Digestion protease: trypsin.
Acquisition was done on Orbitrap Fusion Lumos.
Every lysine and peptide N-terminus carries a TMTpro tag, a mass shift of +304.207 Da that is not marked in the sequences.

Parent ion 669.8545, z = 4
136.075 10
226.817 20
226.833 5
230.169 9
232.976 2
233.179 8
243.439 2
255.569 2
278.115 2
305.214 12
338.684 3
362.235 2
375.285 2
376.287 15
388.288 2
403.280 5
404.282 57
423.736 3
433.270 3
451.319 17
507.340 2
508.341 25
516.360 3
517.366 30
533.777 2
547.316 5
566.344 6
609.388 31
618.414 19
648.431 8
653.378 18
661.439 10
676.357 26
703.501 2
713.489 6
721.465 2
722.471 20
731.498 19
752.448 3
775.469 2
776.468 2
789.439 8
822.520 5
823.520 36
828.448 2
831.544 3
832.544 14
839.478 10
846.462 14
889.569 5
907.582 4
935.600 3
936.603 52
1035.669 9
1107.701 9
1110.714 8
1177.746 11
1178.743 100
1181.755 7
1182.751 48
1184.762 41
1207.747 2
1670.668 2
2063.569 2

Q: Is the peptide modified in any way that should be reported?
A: None to report.

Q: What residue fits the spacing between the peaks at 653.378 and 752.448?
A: Subtraction gives 99.070, which matches the residue mass of valine (V) (99.068).

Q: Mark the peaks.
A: 136.075 Y immonium | 305.214 tag ion | 362.235 b1 | 433.270 b2 | 451.319 y1 | 547.316 b3 | 566.344 y2 | 653.378 y3 | 676.357 b4 | 752.448 y4 | 789.439 b5 | 828.448 b6-18 | 839.478 y5 | 846.462 b6

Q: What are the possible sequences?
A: GANEIGYGAADTVNSISVSDK
Posterior probability: 99%
Another precursor seems to contribute: VITLTGK (2+), giving 508.341 y2 | 517.366 b2 | 609.388 y3 | 618.414 b3 | 722.471 y4 | 731.498 b4 | 823.520 y5 | 832.544 b5 | 889.569 b6 | 936.603 y6